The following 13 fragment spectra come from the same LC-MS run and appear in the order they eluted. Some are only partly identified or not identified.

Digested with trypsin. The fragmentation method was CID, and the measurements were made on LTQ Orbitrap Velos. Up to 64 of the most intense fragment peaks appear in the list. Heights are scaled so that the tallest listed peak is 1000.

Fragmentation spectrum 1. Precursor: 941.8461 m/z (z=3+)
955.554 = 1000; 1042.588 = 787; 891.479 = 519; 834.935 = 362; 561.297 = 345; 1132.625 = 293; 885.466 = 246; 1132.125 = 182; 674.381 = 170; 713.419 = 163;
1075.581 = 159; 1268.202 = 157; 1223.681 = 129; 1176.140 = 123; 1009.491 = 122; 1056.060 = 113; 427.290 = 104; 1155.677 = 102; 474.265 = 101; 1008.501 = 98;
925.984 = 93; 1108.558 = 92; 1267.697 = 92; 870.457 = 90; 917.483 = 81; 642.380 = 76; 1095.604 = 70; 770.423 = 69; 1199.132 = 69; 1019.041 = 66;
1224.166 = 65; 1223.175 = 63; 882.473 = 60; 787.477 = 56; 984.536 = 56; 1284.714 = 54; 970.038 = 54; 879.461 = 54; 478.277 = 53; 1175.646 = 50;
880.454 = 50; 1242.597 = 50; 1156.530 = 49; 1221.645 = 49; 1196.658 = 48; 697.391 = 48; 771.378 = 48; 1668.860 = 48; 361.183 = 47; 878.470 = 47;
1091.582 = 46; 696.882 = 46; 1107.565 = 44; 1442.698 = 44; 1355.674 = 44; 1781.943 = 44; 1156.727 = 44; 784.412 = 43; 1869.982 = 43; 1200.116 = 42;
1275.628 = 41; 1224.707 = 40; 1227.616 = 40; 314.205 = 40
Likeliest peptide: TLVISQAGDPLTTLEEISPALLSLADR, almost certain
Mods: none
Precursor error: -4.0 ppm
Bonds covered: 15 of 26
Measured neutral mass: 2822.516 Da
Labelled peaks: y3 (361.183), y4 (474.265), y5 (561.297), y6 (674.381), y9 (955.554), y9^2 (478.277), y10 (1042.588), y11 (1155.677), y12 (1284.714), y18^2 (970.038), y20^2 (1056.060), y21^2 (1091.582), y23^2 (1199.132), b3 (314.205), b4 (427.290), b6 (642.380), b7 (713.419), b9 (885.466), b11 (1095.604), b12 (1196.658), b16 (1668.860), b17 (1781.943), y12-NH3 (1267.697), y19-NH3^2 (1019.041)

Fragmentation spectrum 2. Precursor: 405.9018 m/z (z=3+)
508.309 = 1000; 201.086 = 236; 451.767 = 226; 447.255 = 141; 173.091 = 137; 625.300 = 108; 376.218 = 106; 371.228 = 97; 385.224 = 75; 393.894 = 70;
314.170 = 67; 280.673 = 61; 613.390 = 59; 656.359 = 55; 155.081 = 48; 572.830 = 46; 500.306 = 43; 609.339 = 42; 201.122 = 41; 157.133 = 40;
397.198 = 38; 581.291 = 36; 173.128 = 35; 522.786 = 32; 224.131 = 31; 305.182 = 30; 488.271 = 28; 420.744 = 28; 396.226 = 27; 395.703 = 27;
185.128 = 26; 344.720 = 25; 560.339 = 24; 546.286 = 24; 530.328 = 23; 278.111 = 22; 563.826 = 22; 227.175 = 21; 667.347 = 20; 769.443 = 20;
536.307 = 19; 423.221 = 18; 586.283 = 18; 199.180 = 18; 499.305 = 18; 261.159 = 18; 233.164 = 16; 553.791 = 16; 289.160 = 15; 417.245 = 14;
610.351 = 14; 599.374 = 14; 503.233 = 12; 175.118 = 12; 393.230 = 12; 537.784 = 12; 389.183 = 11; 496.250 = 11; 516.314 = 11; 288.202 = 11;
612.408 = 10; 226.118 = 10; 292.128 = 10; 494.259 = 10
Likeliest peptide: AELVDKIAASAK, almost certain
Mods: none
Precursor error: -2.9 ppm
Bonds covered: 8 of 11
Measured neutral mass: 1214.684 Da
Labelled peaks: y3 (305.182), y4 (376.218), y5 (447.255), y5^2 (224.131), y6 (560.339), y6^2 (280.673), y7^2 (344.720), y9^2 (451.767), y10^2 (508.309), y11^2 (572.830), b2 (201.086), b3 (314.170), b6 (656.359), b7 (769.443), b7^2 (385.224), b8^2 (420.744), y2-NH3 (201.122), y8-H2O^2 (393.230), y10-H2O^2 (499.305), y11-H2O^2 (563.826), a2 (173.091), internal IA-CO (157.133), internal IA (185.128)

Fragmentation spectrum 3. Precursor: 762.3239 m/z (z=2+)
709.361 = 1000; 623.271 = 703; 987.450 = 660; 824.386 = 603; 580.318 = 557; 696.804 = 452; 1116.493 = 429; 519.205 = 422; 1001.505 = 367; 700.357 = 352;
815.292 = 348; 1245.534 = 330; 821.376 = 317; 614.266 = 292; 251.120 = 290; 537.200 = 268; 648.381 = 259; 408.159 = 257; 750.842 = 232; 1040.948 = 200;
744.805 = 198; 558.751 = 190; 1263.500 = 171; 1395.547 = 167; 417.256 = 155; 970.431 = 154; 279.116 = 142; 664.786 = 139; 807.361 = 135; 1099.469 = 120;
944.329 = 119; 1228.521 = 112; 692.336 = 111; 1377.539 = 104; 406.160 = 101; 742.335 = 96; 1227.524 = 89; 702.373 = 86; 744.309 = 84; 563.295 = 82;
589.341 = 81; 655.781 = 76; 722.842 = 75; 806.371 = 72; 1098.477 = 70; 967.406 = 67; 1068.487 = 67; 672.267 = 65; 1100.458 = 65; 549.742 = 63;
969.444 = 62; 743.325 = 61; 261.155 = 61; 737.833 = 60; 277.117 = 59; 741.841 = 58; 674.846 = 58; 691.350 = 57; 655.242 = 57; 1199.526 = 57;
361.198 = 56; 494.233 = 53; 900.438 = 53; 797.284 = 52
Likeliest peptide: MFEEYDEYRNK, almost certain
Mods: none
Precursor error: -4.3 ppm
Bonds covered: 10 of 10
Measured neutral mass: 1522.633 Da
Labelled peaks: y2 (261.155), y3 (417.256), y4 (580.318), y5 (709.361), y6 (824.386), y7 (987.450), y7^2 (494.233), y8 (1116.493), y8^2 (558.751), y9 (1245.534), y9^2 (623.271), y10^2 (696.804), b2 (279.116), b3 (408.159), b4 (537.200), b6 (815.292), b7 (944.329), b9 (1263.500), b10 (1377.539), y4-NH3 (563.295), y5-H2O (691.350), y5-NH3 (692.336), y6-H2O (806.371), y6-NH3 (807.361), y7-H2O (969.444), y7-NH3 (970.431), y8-H2O (1098.477), y8-NH3 (1099.469), y8-H2O^2 (549.742), y9-H2O (1227.524), y9-H2O^2 (614.266), b6-H2O (797.284), a2 (251.120), internal FE (277.117), internal FEE (406.160), y9-H2O isotope (1228.521)

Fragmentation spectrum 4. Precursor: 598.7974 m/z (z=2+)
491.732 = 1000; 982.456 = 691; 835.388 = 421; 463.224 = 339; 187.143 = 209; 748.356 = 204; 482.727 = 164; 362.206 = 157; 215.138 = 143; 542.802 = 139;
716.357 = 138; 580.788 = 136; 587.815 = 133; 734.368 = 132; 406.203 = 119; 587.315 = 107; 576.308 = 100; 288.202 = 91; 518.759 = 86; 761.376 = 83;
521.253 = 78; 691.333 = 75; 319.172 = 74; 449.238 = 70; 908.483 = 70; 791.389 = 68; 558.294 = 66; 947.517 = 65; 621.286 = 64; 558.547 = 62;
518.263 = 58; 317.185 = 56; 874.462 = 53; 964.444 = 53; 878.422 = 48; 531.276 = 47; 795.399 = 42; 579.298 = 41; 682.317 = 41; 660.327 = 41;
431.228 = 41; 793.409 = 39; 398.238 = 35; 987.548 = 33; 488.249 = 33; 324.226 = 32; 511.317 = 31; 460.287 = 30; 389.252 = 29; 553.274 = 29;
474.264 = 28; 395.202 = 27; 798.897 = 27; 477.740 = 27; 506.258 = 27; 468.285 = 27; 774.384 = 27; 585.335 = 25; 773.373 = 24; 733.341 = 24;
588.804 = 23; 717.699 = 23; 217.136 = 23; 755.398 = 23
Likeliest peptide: TLFSGDLGSSGR, almost certain
Mods: none
Precursor error: -2.6 ppm
Bonds covered: 8 of 11
Measured neutral mass: 1195.580 Da
Labelled peaks: y3 (319.172), y4 (406.203), y5 (463.224), y6 (576.308), y7 (691.333), y8 (748.356), y9 (835.388), y10 (982.456), y10^2 (491.732), b2 (215.138), b3 (362.206), b4 (449.238), b5 (506.258), b6 (621.286), b7 (734.368), b8 (791.389), b9 (878.422), y6-H2O (558.294), y10-H2O (964.444), y10-H2O^2 (482.727), b4-H2O (431.228), b5-H2O (488.249), b7-H2O (716.357), b8-H2O (773.373), a2 (187.143)

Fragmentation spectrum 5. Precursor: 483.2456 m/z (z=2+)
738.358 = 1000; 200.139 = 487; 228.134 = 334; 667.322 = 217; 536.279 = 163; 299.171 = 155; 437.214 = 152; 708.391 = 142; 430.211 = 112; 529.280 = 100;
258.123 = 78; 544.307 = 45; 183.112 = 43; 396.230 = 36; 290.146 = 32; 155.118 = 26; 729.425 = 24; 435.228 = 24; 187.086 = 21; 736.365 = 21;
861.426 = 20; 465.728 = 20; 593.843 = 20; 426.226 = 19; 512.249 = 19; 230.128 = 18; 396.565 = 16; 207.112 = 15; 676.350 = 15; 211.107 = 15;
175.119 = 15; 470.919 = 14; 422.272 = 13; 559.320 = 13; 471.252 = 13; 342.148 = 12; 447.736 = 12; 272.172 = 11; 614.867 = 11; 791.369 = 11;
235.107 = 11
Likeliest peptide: NIAMVFDR, almost certain
Mods: none
Precursor error: -3.5 ppm
Bonds covered: 7 of 7
Measured neutral mass: 964.477 Da
Labelled peaks: y1 (175.119), y2 (290.146), y3 (437.214), y4 (536.279), y5 (667.322), y6 (738.358), y7^2 (426.226), b2 (228.134), b3 (299.171), b4 (430.211), b5 (529.280), b6 (676.350), b7 (791.369), b2-NH3 (211.107), b5-NH3 (512.249), a2 (200.139)

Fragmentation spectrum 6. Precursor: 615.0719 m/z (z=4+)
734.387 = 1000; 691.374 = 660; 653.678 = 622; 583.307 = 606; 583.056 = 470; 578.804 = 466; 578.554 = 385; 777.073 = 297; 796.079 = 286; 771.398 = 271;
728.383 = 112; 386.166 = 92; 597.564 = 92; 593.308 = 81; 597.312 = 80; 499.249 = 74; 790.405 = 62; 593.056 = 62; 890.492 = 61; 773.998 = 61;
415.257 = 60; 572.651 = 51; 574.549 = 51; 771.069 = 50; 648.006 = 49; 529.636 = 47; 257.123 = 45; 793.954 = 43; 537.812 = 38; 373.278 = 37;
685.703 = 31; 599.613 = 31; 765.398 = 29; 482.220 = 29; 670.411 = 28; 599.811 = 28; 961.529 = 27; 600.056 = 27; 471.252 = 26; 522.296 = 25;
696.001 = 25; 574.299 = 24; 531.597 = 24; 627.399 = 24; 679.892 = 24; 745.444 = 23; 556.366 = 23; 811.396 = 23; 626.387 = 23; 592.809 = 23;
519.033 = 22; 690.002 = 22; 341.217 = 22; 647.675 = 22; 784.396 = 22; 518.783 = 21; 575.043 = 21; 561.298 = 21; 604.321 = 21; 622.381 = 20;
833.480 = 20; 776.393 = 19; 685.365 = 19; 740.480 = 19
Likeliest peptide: AGQEINEEEVDKIKESGIDIIK, almost certain
Mods: none
Precursor error: -2.5 ppm
Bonds covered: 11 of 21
Measured neutral mass: 2456.258 Da
Labelled peaks: y3 (373.278), y7 (745.444), y11^2 (622.381), y11^3 (415.257), y12^2 (679.892), y14^2 (793.954), y14^3 (529.636), y15^3 (572.651), y17^3 (653.678), y18^3 (691.374), y19^3 (734.387), y20^3 (777.073), y20^4 (583.056), y21^3 (796.079), y21^4 (597.312), b3 (257.123), b4 (386.166), b5 (499.249), b5-NH3 (482.220), a5 (471.252), y20^4 isotope (583.307), y21^4 isotope (597.564)

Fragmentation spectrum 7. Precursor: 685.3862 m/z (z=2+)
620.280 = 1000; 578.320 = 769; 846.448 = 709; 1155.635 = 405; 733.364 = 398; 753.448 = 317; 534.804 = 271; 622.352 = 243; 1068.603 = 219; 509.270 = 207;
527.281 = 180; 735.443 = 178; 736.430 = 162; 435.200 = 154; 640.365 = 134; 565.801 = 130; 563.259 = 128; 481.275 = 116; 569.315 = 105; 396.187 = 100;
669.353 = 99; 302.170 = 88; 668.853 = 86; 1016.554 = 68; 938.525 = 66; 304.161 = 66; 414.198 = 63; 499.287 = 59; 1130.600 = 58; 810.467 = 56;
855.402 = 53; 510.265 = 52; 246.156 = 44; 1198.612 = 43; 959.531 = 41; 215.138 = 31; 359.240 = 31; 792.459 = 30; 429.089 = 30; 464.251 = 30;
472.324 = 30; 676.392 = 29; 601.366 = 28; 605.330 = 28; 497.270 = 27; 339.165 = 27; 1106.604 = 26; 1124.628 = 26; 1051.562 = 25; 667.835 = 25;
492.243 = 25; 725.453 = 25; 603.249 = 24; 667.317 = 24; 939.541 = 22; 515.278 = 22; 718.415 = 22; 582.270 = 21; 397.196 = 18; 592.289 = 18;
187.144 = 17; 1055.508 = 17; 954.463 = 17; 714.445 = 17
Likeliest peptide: TISPEQIELIAR, almost certain
Mods: none
Precursor error: -2.5 ppm
Bonds covered: 7 of 11
Measured neutral mass: 1368.758 Da
Labelled peaks: y2 (246.156), y3 (359.240), y4 (472.324), y5 (601.366), y6 (714.445), y9 (1068.603), y9^2 (534.804), y10 (1155.635), y10^2 (578.320), b2 (215.138), b3 (302.170), b10 (1124.628), y10-H2O^2 (569.315), b10-H2O (1106.604), a2 (187.144)

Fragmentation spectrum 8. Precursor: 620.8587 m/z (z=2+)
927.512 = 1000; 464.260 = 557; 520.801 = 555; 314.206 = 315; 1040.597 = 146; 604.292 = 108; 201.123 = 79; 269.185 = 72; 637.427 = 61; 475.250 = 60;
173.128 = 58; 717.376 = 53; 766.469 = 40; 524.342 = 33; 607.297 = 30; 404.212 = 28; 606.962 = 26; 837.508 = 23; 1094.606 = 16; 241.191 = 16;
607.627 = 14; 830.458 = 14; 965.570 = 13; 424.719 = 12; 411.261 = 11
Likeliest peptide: SILPLIEAQEK, almost certain
Mods: none
Precursor error: -3.7 ppm
Bonds covered: 9 of 10
Measured neutral mass: 1239.703 Da
Labelled peaks: y3 (404.212), y4 (475.250), y5 (604.292), y6 (717.376), y7 (830.458), y8 (927.512), y8^2 (464.260), y9 (1040.597), y9^2 (520.801), b2 (201.123), b3 (314.206), b4 (411.261), b5 (524.342), b6 (637.427), b7 (766.469), b8 (837.508), b9 (965.570), b10 (1094.606), a2 (173.128)

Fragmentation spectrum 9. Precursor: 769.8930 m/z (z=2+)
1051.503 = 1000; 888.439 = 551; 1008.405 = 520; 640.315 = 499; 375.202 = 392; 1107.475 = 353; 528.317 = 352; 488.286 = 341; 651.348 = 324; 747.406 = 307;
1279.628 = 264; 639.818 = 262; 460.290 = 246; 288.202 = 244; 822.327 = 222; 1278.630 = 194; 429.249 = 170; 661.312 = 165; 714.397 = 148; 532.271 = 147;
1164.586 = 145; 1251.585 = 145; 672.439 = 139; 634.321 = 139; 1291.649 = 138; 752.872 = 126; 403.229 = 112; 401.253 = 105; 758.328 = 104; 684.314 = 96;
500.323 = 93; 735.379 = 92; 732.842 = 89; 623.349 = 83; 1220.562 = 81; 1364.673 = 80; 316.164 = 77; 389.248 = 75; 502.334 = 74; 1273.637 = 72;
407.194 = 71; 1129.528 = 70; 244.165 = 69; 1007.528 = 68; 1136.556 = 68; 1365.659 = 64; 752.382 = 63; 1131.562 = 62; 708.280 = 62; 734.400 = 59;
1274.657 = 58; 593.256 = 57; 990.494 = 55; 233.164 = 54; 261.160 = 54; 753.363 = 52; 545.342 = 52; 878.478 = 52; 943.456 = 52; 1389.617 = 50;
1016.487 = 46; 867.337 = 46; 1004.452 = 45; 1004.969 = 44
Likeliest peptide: FINIYLNEEDIR, almost certain
Mods: none
Precursor error: -4.0 ppm
Bonds covered: 9 of 11
Measured neutral mass: 1537.771 Da
Labelled peaks: y2 (288.202), y3 (403.229), y4 (532.271), y5 (661.312), y7 (888.439), y8 (1051.503), y9 (1164.586), y10 (1278.630), y10^2 (639.818), b2 (261.160), b3 (375.202), b4 (488.286), b5 (651.348), b7 (878.478), b9 (1136.556), b10 (1251.585), b11 (1364.673), y6-NH3 (758.328), b5-NH3 (634.321), b6-NH3 (747.406), b8-NH3 (990.494), a2 (233.164), a4 (460.290), a5 (623.349), y10 isotope (1279.628)

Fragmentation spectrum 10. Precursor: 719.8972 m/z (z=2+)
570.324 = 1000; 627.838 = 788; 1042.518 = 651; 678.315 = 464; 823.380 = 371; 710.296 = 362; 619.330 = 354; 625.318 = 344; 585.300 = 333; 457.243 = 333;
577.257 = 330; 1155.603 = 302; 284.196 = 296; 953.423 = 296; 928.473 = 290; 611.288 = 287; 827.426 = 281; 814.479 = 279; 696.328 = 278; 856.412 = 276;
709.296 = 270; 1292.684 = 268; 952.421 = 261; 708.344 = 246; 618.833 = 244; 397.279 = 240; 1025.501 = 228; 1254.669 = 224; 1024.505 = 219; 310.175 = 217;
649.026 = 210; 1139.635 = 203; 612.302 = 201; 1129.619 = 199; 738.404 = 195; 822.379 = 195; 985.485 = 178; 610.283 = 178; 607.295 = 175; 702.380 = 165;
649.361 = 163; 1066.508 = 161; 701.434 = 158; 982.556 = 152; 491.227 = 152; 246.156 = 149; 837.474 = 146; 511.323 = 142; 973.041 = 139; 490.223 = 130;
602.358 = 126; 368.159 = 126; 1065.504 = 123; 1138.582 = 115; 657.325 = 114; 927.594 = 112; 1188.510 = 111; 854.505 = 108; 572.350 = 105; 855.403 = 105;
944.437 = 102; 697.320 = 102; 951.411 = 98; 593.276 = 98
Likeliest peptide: AIVLNTIEQFYK, almost certain
Mods: none
Precursor error: -4.8 ppm
Bonds covered: 9 of 11
Measured neutral mass: 1437.780 Da
Labelled peaks: y2 (310.175), y3 (457.243), y4 (585.300), y6 (827.426), y7 (928.473), y8 (1042.518), y9 (1155.603), y10 (1254.669), y10^2 (627.838), b3 (284.196), b4 (397.279), b5 (511.323), b9 (982.556), b10 (1129.619), b11 (1292.684), y5-H2O (696.328), y5-NH3 (697.320), y8-H2O (1024.505), y9-NH3 (1138.582), y10-H2O^2 (618.833), y10-NH3^2 (619.330), b8-NH3 (837.474), y8-H2O isotope (1025.501)

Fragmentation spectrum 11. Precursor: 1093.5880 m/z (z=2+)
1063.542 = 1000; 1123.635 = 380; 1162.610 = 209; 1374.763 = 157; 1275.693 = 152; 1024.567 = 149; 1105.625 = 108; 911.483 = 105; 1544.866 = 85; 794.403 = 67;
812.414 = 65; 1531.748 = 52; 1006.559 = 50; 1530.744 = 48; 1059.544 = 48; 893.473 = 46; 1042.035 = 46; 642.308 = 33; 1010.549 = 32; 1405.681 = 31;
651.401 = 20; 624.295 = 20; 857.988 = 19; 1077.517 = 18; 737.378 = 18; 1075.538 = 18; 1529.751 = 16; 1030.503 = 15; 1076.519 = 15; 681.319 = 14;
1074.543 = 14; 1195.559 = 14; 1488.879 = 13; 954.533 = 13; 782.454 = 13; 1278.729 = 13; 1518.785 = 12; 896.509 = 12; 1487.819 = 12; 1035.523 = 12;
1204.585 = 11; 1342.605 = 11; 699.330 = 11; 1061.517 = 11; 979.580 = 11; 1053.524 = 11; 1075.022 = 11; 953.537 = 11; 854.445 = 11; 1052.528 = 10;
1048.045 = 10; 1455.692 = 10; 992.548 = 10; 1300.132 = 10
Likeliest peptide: GGIEDGIGIVLVPTQNVTEFK, highly likely
Mods: none
Precursor error: -0.7 ppm
Bonds covered: 8 of 20
Measured neutral mass: 2185.161 Da
Labelled peaks: y6 (737.378), y9 (1063.542), y10 (1162.610), y11 (1275.693), y12 (1374.763), y14 (1544.866), y16^2 (857.988), b7 (642.308), b8 (699.330), b9 (812.414), b10 (911.483), b11 (1024.567), b12 (1123.635), b7-H2O (624.295), b8-H2O (681.319), b9-H2O (794.403), b10-H2O (893.473), b11-H2O (1006.559), b12-H2O (1105.625)

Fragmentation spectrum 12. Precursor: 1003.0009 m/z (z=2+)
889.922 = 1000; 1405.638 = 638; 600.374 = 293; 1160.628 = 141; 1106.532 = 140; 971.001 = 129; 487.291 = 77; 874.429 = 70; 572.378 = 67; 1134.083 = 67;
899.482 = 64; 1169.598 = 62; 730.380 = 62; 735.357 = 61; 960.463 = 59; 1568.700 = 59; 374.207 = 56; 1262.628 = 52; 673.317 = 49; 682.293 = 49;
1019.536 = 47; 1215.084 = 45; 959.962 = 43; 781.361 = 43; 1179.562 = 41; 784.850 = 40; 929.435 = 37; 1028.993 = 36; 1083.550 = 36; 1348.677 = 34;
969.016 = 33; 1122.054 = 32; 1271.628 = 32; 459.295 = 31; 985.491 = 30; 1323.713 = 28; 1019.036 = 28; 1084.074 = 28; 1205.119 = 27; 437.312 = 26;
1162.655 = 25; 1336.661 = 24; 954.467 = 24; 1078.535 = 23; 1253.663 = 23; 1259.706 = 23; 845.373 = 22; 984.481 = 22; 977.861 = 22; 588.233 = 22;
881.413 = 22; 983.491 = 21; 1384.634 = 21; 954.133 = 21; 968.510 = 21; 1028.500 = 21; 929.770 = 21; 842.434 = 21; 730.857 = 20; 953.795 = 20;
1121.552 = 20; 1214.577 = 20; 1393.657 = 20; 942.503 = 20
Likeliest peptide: ILPLYPSDPEVVFDMNR, highly likely
Mods: none
Precursor error: -7.7 ppm
Bonds covered: 6 of 16
Measured neutral mass: 2003.987 Da
Labelled peaks: y5 (682.293), y6 (781.361), y9 (1106.532), y12 (1405.638), y13 (1568.700), y13^2 (784.850), y15^2 (889.922), b4 (437.312), b5 (600.374), b8 (899.482), b12 (1323.713), y15-NH3^2 (881.413), a5 (572.378), internal PLY (374.207), internal LPLY (487.291), internal PLYPSD (673.317)

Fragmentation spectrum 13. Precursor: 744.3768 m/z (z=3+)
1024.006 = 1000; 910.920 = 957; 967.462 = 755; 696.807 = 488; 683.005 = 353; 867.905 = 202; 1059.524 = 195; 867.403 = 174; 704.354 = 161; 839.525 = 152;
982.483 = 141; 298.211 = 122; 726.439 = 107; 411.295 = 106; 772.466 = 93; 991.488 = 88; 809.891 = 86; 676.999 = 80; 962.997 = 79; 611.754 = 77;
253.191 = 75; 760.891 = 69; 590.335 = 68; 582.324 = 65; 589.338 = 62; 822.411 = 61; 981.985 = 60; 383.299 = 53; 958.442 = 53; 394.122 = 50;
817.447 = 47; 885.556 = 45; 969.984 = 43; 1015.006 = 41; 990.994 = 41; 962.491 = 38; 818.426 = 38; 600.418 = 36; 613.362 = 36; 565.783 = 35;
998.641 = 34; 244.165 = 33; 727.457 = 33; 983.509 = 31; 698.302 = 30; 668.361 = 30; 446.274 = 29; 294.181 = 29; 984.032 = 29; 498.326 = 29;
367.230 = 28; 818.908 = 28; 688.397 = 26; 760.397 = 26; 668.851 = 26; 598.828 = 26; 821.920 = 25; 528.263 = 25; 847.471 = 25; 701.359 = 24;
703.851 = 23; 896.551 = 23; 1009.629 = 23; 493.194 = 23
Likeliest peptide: IAILSDILGIEDHLGDM(ox)DFK, about even; alternatively IAILSDILGLEDHLGDM(ox)DFK, about even
The I/L forms fit the peaks equally well.
Measured neutral mass: 2230.109 Da
Labelled peaks under the best match: y2 (294.181), y10^2 (611.754), y12^2 (696.807), y14^2 (809.891), y15^2 (867.403), y16^2 (910.920), y17^2 (967.462), y18^2 (1024.006), y18^3 (683.005), y19^2 (1059.524), b3 (298.211), b4 (411.295), b5 (498.326), b7 (726.439), b8 (839.525), b9 (896.551), b10 (1009.629), y18-H2O^2 (1015.006), a4 (383.299), y15^2 isotope (867.905)